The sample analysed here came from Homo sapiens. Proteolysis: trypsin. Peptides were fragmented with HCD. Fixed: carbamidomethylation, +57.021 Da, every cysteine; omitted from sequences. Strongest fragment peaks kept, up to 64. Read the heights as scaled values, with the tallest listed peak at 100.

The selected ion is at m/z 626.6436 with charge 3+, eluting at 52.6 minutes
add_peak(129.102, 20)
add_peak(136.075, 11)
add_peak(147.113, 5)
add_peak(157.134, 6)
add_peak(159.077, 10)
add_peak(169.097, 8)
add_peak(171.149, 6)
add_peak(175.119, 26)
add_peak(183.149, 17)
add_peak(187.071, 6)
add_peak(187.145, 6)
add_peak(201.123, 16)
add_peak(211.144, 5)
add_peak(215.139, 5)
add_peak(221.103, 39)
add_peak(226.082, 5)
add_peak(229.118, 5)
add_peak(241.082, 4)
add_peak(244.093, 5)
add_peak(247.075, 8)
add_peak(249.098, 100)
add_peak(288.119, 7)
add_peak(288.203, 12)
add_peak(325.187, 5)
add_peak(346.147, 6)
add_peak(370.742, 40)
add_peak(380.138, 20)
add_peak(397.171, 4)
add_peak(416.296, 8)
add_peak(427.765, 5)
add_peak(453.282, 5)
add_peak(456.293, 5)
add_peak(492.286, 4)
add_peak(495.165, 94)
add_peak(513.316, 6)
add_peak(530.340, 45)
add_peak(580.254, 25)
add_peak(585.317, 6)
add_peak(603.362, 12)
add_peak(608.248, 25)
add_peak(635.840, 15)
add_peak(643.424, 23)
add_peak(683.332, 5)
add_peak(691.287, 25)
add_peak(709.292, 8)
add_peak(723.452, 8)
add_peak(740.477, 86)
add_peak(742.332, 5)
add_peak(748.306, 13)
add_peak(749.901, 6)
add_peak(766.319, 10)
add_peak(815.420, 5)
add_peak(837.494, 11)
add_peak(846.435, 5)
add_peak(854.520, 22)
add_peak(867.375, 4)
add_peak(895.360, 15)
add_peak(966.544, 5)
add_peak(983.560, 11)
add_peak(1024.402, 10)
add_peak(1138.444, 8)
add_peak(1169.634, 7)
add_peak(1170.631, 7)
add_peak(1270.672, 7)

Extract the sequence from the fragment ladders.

The precursor ion (m/z 626.6436, charge 3+) has a neutral mass of 1876.909 Da.

y series read C-terminus first; origin at water plus a proton (19.018):
y1 175.119: +156.101 = R
y2 288.203: +113.084 = L/I
y3 416.296: +128.093 = K
y4 530.340: +114.044 = N
y5 643.424: +113.084 = L/I
y6 740.477: +97.053 = P
y7 854.520: +114.043 = N
y8 983.560: +129.040 = E
y(n) 1169.634: +186.074 = perhaps W, or A + D, or E + G (order unknown)
y(n) 1270.672: +101.038 = T
Last y ion to MH+: 607.24 = a gap, left open

The b series goes from the N-terminus, and its starting value is a proton (1.007):
b2 249.098: +248.091 = perhaps M(+15.99) + T (order unknown)
b3 380.138: +131.040 = M
b4 495.165: +115.027 = D
b5 608.248: +113.083 = L/I
b6 709.292: +101.044 = T
b7 766.319: +57.027 = G
b8 895.360: +129.041 = E
b9 1024.402: +129.042 = E
b10 1138.444: +114.042 = N

So far the sequence reads [248.091]MDLTGEENPLNKLR, with masses in place of the unread parts. Any L could be I.

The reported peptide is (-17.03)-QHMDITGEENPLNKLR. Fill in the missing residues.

The gap of 248.091 is (-17.03)-QH, calculated 248.091.
Peptide mass: 1876.910 Da (calculated).

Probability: 0.99
Peak annotations:
249.098 b2
495.165 b4
740.477 y6
530.340 y4
370.742 y6^2
221.103 a2
175.119 y1
691.287 b6-H2O
580.254 a5
608.248 b5
643.424 y5
854.520 y7
380.138 b3
183.149 int(PL-CO)
201.123 int(DI-CO)
635.840 y11^2
895.360 b8
748.306 b7-H2O
288.203 y2
837.494 y7-NH3
983.560 y8
766.319 b7
159.077 int(TG)
1024.402 b9
709.292 b6
416.296 y3
723.452 y6-NH3
1138.444 b10
247.075 int(MD)
1170.631 y10 M+1
288.119 int(TGE)
1169.634 y10
1270.672 y11
346.147 b6-H2O^2
513.316 y4-NH3
585.317 y10^2
187.071 int(GE)
187.145 int(IT-CO)
749.901 y13^2
215.139 int(IT)
427.765 y7^2
453.282 int(PLNK)
966.544 y8-NH3
815.420 y14^2
226.082 int(EN-H2O)
211.144 int(PL)
244.093 int(EN)
325.187 int(NPL)
229.118 int(DI)
492.286 y8^2